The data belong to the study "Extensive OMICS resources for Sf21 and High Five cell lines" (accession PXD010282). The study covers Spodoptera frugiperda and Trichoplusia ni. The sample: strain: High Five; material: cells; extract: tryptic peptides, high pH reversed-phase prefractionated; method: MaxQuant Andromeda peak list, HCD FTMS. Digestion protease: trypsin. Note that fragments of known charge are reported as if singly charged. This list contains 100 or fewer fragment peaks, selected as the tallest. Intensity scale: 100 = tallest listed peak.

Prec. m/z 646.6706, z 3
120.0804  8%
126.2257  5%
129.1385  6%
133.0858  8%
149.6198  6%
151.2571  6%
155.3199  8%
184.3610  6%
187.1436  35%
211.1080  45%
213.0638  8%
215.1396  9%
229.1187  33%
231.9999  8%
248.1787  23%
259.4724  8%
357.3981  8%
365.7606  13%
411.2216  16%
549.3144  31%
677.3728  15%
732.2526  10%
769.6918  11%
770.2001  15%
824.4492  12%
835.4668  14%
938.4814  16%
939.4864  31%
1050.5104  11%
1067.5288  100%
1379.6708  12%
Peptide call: [+42.0106]-SVVTLDTIENFQNFIR (0.90)
Modified residues: acetylation on the N-terminus
Chemical formula: C87H136N22O28
Calculated mass: 1936.9894 Da
Error: +0.3 ppm
Matched intensity: 64%
Bond coverage: 6 of 15
From protein: Glutaredoxin-3 (LOC113505840, A0A7E5WW12)
Residues: 2-17
Protein's organism: Trichoplusia ni
Measured neutral mass: 1936.990 Da
Explained peaks: 120.0804 -> immonium F | 187.1436 -> internal TL-CO | 211.1080 -> b2-H2O | 215.1396 -> internal TL | 229.1187 -> b2 | 411.2216 -> b4-H2O | 549.3144 -> y4 | 677.3728 -> y5 | 824.4492 -> y6 | 938.4814 -> y7 | 1050.5104 -> y8-NH3 | 1067.5288 -> y8 | 1379.6708 -> y11-NH3